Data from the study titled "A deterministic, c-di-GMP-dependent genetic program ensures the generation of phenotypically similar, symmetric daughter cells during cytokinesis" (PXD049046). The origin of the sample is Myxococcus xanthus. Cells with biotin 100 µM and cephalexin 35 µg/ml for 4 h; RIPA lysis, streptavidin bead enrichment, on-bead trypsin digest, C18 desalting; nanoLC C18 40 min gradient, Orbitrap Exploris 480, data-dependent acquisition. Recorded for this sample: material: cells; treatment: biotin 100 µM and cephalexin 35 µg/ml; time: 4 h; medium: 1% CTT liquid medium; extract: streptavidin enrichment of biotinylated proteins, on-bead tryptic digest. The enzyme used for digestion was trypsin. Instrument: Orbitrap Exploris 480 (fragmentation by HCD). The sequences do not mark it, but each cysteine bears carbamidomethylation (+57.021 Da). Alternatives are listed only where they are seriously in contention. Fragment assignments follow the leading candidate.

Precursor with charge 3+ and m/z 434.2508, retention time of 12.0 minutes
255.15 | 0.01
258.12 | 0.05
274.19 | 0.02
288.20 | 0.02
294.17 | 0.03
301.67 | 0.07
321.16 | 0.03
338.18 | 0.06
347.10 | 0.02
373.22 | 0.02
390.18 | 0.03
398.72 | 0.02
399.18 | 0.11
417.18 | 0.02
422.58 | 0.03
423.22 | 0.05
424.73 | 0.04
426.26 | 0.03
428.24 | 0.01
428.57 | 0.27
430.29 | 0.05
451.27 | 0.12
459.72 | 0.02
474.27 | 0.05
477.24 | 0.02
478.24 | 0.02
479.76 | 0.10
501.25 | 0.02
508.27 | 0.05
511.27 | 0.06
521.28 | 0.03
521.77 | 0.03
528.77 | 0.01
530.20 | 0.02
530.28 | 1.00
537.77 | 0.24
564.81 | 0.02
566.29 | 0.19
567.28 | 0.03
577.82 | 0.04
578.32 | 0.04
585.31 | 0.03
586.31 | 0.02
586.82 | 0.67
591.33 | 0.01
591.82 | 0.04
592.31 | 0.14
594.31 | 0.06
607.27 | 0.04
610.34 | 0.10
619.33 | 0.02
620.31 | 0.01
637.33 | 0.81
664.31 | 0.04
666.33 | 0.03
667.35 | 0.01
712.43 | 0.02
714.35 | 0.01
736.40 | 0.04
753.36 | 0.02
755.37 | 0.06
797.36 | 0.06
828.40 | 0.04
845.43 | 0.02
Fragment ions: 274.19 = y2 +VR, 430.29 = y3 +R, 301.67 = y5(2+) +GD, 845.43 = y7 +NE, 423.22 = y7(2+), 479.76 = y8(2+) +I, 530.28 = y9(2+) +T, 586.82 = y10(2+) +I, 585.31 = y5-NH3, 714.35 = y6-NH3, 828.40 = y7-NH3, 521.28 = y9-H2O(2+), 521.77 = y9-NH3(2+), 577.82 = y10-H2O(2+), 578.32 = y10-NH3(2+), 428.24 = parent-H2O(3+), 428.57 = parent-NH3(3+)
Match: KITINEGDRVR
Probability correct: 0.99
Could also be: none
Modifications: none
Monoisotopic mass: 1299.7259 Da
Explained intensity: 46%
From protein: Small ribosomal subunit protein uS17 (rpsQ, Q1D766)
Location: 73-83
Species: Myxococcus xanthus
Observed mass: 1299.731 Da
Order not fixed by the main ion series: N5-E6, G7-D8, V10-R11
Probably mixed in: ACADIYR [z=2] - 338.18 = y2, 451.27 = y3, 566.29 = y4, 637.33 = y5, 797.36 = y6